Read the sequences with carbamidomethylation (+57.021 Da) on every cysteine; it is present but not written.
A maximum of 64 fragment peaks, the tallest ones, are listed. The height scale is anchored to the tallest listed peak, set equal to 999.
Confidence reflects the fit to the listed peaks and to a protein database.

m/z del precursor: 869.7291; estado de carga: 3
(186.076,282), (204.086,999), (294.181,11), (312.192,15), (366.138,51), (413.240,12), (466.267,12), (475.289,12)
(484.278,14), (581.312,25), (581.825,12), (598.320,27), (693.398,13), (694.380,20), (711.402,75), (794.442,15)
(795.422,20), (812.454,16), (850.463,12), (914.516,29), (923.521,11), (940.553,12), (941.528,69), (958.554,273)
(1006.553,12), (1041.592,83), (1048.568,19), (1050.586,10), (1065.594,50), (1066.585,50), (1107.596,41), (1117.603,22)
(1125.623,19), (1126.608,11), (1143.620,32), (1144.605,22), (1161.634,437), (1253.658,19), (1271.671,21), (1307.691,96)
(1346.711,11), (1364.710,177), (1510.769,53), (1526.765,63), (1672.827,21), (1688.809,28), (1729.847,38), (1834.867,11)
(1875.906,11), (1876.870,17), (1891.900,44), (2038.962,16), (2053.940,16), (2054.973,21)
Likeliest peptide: TPLTAN[Glycan:HexNAc5Hex3Fuc1]ITK at M+1
Confidence in the match: fairly confident
Lower-ranked matches: n/a
Mods: an N-glycan of composition HexNAc5Hex3Fuc1 on N6; Molecular formula: C106H180N16O58; Share of listed intensity explained: 78%; Cleavages seen: 6 of 8; Neutral mass: 2606.165 Da (M+1 peak)
Annotated peaks:
(186.076,282) oxonium HexNAc-H2O, (204.086,999) oxonium HexNAc, (294.181,11) b3-H2O, (312.192,15) b3, (366.138,51) oxonium HexHexNAc, (413.240,12) b4, (466.267,12) b5-H2O, (475.289,12) y4
(484.278,14) b5, (581.312,25) unassigned, (581.825,12) unassigned, (598.320,27) b6, (693.398,13) b7-H2O, (694.380,20) b7-NH3, (711.402,75) b7, (794.442,15) b8-H2O
(795.422,20) b8-NH3, (812.454,16) b8, (850.463,12) unassigned, (914.516,29) unassigned, (923.521,11) unassigned, (940.553,12) unassigned, (941.528,69) unassigned, (958.554,273) Y0
(1006.553,12) unassigned, (1041.592,83) unassigned, (1048.568,19) unassigned, (1050.586,10) unassigned, (1065.594,50) unassigned, (1066.585,50) unassigned, (1107.596,41) unassigned, (1117.603,22) unassigned
(1125.623,19) unassigned, (1126.608,11) unassigned, (1143.620,32) unassigned, (1144.605,22) unassigned, (1161.634,437) Y1, (1253.658,19) unassigned, (1271.671,21) unassigned, (1307.691,96) Y1+Fuc
(1346.711,11) unassigned, (1364.710,177) Y2, (1510.769,53) Y2+Fuc, (1526.765,63) Y3, (1672.827,21) unassigned, (1688.809,28) Y4, (1729.847,38) unassigned, (1834.867,11) unassigned
(1875.906,11) unassigned, (1876.870,17) unassigned, (1891.900,44) unassigned, (2038.962,16) unassigned, (2053.940,16) unassigned, (2054.973,21) unassigned

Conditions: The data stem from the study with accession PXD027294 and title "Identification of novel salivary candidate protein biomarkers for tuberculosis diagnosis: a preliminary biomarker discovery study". Derived from Homo sapiens. Saliva from people presenting with symptoms suggestive of tuberculosis was profiled by label-free shotgun proteomics to find candidate diagnostic protein biomarkers. Eleven confirmed TB cases were age-matched with eleven patients with other respiratory diseases, and pooled TB and non-TB samples were also run. Sample details: material: saliva. Protein cleavage by trypsin. Precursors were fragmented using HCD; instrument: Q Exactive.